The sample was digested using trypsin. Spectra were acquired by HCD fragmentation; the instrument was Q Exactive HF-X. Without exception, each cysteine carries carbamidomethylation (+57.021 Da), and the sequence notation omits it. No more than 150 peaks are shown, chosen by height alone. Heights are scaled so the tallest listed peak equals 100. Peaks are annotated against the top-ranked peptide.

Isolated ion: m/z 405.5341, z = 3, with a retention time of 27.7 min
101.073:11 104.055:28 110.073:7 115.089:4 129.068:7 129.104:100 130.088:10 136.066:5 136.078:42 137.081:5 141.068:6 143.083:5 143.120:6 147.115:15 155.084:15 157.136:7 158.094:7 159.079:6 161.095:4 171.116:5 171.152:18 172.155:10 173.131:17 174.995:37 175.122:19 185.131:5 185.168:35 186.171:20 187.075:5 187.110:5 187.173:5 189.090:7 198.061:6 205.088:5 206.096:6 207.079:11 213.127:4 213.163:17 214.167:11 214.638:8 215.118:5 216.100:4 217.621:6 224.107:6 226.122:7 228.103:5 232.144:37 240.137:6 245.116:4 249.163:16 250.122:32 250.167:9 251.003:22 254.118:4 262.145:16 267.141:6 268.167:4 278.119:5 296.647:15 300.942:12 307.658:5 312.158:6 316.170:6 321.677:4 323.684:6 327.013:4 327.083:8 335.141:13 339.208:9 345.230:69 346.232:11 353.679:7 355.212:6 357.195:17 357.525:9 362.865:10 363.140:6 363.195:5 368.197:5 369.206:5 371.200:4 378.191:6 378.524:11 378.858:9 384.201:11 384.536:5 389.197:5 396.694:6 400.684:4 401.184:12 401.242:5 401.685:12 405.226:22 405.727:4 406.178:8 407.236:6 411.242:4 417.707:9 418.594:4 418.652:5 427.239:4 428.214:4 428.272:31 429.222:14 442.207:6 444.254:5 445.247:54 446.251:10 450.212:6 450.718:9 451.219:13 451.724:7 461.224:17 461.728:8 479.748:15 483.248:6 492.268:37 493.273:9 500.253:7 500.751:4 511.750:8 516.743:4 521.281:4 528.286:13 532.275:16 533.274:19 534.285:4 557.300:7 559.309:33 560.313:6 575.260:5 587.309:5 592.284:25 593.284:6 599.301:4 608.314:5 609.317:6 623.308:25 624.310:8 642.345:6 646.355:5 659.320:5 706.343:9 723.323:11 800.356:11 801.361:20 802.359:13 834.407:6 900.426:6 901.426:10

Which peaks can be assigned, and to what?
y1 175.12; y2 232.14; y3 345.23; y4 492.27; y5 623.31; y5^2 312.16; b5 445.25; b6 592.28; b6^2 296.65; b7 723.32; y1-17 158.09; y2-17 215.12; y5-64 559.31; y6-64 706.34; y8-64 834.41; b2-17 213.13; b5-18 427.24; b6-64 528.29; b6-17 575.26; prec-64^3 384.20; SGA internal 216.10; SGAM(+15.99) internal 363.14; imm M 104.06; y3 13C 346.23; prec-64^3 13C 384.54; b5 13C 446.25; y4 13C 493.27; y5-64 13C 560.31; b6 13C 593.28; y5 13C 624.31

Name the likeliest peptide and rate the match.
KTSGAM(+15.99)MM(+15.99)LGR
Est. probability: 99%

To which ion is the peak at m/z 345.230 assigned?
The ion y3 gives the peak at m/z 345.230; it corresponds to the last 3 residues (LGR), charge 1+.

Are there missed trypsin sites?
Missed cleavages: 1; C-terminal to K1.

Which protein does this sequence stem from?
Phosphate acetyltransferase (pta, A0A1D2L2U4, Brochothrix thermosphacta), residues 148 to 158.

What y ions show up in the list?
y1, y2, y3, y4 and y5.